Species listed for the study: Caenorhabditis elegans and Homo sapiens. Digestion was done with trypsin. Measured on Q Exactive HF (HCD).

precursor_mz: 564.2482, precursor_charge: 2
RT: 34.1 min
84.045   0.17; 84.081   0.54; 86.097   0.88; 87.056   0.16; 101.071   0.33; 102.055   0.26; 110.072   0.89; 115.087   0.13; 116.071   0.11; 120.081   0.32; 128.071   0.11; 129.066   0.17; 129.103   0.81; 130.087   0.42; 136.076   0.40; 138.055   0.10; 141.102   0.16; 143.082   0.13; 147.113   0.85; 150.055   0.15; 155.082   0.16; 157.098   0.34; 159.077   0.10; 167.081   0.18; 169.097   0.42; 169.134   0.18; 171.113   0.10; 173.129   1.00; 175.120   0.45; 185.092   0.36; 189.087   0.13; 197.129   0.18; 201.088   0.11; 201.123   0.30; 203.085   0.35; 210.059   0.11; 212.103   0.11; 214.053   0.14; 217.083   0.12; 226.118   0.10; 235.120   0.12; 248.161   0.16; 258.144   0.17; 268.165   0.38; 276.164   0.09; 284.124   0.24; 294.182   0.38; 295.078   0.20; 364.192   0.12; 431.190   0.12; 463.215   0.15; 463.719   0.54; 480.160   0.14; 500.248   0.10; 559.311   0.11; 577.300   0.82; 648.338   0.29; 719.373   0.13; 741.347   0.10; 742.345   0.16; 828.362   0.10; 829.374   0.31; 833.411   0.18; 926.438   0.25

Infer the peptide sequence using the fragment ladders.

From precursor m/z 564.2482 and charge 2+, the neutral mass comes to 1126.482 Da.

y ions: C-terminus first, starting mass water plus a proton (19.018):
y1 147.113: +128.095 = K
y2 294.182: +147.069 = F
y 577.300: +283.118 = a gap, perhaps P + W
y 648.338: +71.038 = A
y 719.373: +71.035 = A
y 833.411: +114.038 = N
Gap from the last y ion to MH+: 294.08 = maybe M(+15.99) + M(+15.99)

The b-ion series, read from the N-terminus, with a start of 1.007 (one proton):
b2 295.078: +294.071 = maybe M(+15.99) + M(+15.99)
b4 480.160: +185.082 = a gap, perhaps A + N, or G + Q

From these steps alone: {294.071}NAA{283.118}FK.

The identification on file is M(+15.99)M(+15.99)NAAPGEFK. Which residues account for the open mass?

M(+15.99)M(+15.99) accounts for the 294.071 gap (calc. 294.071).
PGE accounts for the 283.118 gap (calc. 283.117).
Peptide mass: 1126.479 Da (calculated).

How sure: secure
Labelled peaks:
y1: 147.113
y2: 294.182
y5: 577.300
y6: 648.338
y7: 719.373
y8: 833.411
b2: 295.078
b4: 480.160
y1-H2O: 129.103
y1-NH3: 130.087
y4-NH3: 463.215
APG internal: 226.118
PGE internal: 284.124
imm. E-H2O: 84.045
imm. K-NH3: 84.081
imm. N: 87.056
imm. E: 102.055
imm. F: 120.081